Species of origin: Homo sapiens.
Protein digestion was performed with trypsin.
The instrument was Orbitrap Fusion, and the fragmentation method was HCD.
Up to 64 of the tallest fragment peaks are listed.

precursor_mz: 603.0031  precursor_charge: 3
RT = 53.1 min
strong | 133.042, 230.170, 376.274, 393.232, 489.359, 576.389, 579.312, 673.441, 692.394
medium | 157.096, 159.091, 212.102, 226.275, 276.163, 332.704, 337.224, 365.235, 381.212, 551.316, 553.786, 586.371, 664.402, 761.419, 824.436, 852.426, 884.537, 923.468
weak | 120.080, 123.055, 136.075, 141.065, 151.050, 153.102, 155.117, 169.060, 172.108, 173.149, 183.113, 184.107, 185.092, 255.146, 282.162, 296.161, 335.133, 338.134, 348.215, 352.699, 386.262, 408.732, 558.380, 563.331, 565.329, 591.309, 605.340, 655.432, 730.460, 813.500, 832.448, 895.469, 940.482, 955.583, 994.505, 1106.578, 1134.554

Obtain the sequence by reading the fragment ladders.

The precursor, m/z 603.0031 with charge state 3+, has neutral mass 1805.987 Da.

Reading from the C-terminal end, the y series starts at water plus a proton (19.018):
y1 376.274: +357.256 = K(+229.16)
y2 489.359: +113.085 = L/I
y3 576.389: +87.030 = S
y4 673.441: +97.052 = P
y5 730.460: +57.019 = G
y6 813.500: +83.040 = T(-18.01)
y7 884.537: +71.037 = A
y8 955.583: +71.046 = A
Delta (MH+ - last y): 851.41 = an unresolved gap

b series | from N-terminus | start H+ (1.007):
b1 393.232: +392.225 = Y with the terminal +229.16
b2 579.312: +186.080 = W
b3 692.394: +113.082 = L/I
b4 852.426: +160.032 = C(+57.02)
b5 923.468: +71.042 = A
b6 994.505: +71.037 = A
b ion 1134.554: +140.049 = an unresolved gap

Matched peptide: [TMT6plex]-YWLC[Carbamidomethyl]AAT[Dehydrated]GPSIK[TMT6plex]. Calculated mass: 1805.990 Da. The ladders do not distinguish L from I.

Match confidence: 90%
Assignments: 376.274: y1+ | 489.359: y2+ | 576.389: y3+ | 673.441: y4+ | 337.224: y4++ | 730.460: y5+ | 813.500: y6+ | 884.537: y7+ | 955.583: y8+ | 393.232: b1+ | 579.312: b2+ | 692.394: b3+ | 852.426: b4+ | 923.468: b5+ | 994.505: b6+ | 1134.554: b8+ | 558.380: y3-H2O+ | 655.432: y4-H2O+ | 365.235: a1+ | 551.316: a2+ | 664.402: a3+ | 895.469: a5+ | 123.055: int. T[Dehydrated]G-H2O | 141.065: int. T[Dehydrated]G | 157.096: int. PS-CO | 185.092: int. PS | 212.102: int. AT[Dehydrated]G | 133.042: immonium C(cam) | 136.075: immonium Y | 159.091: immonium W | 230.170: intact tag